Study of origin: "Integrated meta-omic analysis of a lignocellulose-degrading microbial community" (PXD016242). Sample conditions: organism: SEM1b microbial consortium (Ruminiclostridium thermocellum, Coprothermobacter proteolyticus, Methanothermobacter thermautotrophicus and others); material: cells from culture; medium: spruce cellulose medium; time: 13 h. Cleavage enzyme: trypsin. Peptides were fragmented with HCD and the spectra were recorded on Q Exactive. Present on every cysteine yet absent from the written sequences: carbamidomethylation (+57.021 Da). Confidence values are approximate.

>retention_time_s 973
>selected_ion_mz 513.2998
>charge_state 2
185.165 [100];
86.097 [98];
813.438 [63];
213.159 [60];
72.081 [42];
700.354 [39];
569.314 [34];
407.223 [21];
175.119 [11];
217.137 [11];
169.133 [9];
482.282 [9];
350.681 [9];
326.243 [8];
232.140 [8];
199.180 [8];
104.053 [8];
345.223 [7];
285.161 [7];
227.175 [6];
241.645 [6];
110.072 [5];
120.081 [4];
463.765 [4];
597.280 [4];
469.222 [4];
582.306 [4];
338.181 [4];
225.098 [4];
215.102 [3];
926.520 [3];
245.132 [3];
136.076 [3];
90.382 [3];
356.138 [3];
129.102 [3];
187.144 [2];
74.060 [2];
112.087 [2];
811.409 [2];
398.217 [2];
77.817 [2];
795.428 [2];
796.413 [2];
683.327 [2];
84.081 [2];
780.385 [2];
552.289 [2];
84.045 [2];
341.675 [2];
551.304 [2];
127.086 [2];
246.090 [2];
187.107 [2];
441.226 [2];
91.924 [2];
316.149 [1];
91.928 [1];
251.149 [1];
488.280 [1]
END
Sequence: VILMSHLGR [near certain]
Molecular formula: C45H80N14O11S | Calculated mass: 1024.5852 Da | Mass error: -0.1 ppm | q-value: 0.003 | Protein: Phosphoglycerate kinase (pgk, A0A1H3A1R9) | Protein's organism: Tepidimicrobium xylanilyticum | Residues whose order the peaks leave open: none
Fragment matches: 175.119: y1+, 232.140: y2+, 345.223: y3+, 482.282: y4+, 241.645: y4++, 569.314: y5+, 285.161: y5++, 700.354: y6+, 350.681: y6++, 813.438: y7+, 407.223: y7++, 926.520: y8+, 463.765: y8++, 213.159: b2+, 326.243: b3+, 551.304: y5-H2O+, 552.289: y5-NH3+, 683.327: y6-NH3+, 341.675: y6-H2O++, 795.428: y7-H2O+, 796.413: y7-NH3+, 398.217: y7-H2O++, 185.165: a2+, 199.180: int(IL-CO), 217.137: int(LM-CO), 225.098: int(SH), 227.175: int(IL), 245.132: int(LM), 251.149: int(HL), 338.181: int(SHL), 356.138: int(MSH), 469.222: int(LMSH), 72.081: imm V, 86.097: imm L/I, 104.053: imm M, 110.072: imm H, 112.087: imm R-NH3